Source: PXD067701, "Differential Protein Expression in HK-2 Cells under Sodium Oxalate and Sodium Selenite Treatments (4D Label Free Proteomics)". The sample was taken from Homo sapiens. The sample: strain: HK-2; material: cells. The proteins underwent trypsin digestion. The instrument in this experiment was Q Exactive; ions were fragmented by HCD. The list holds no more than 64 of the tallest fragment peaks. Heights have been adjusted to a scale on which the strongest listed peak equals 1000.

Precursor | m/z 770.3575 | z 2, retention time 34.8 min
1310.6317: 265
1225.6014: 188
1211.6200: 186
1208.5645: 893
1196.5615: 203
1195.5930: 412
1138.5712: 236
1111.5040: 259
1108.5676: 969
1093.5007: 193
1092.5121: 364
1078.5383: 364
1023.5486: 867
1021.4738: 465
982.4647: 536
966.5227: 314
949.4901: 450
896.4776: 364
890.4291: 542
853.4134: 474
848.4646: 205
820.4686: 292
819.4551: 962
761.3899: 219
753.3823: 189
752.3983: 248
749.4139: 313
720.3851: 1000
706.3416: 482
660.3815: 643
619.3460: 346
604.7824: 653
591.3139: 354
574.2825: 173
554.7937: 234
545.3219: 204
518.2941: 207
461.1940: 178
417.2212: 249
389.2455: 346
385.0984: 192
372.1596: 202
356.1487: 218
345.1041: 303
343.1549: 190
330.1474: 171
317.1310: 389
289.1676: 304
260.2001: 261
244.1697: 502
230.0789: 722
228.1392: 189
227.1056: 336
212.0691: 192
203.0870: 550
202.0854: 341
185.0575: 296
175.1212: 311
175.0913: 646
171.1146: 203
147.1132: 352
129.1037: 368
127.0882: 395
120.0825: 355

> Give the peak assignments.
y1 147.11, y2 260.20, y3 389.25, y4 518.29, y5 619.35, y6 720.39, y7 819.46, y8 966.52, y9 1023.55, y10 1138.57, y11 1195.59, y12 1310.63, b2 230.08, b3 345.10, y1-H2O 129.10, y8-NH3 949.49, b2-H2O 212.07, b4-NH3 385.10, a2 202.09, int(TTEE) 461.19, imm. F 120.08

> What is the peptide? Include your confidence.
  DNDGDGFVTTEELK - 99%

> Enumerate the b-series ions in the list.
b2 and b3.

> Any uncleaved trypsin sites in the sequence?
No site was missed.

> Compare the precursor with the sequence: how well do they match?
We calculate m/z 770.3441, so the error is +17.4 ppm.

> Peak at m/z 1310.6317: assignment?
The signal at m/z 1310.6317 is annotated y12: the last 12 residues (DGDGFVTTEELK), charge 1+.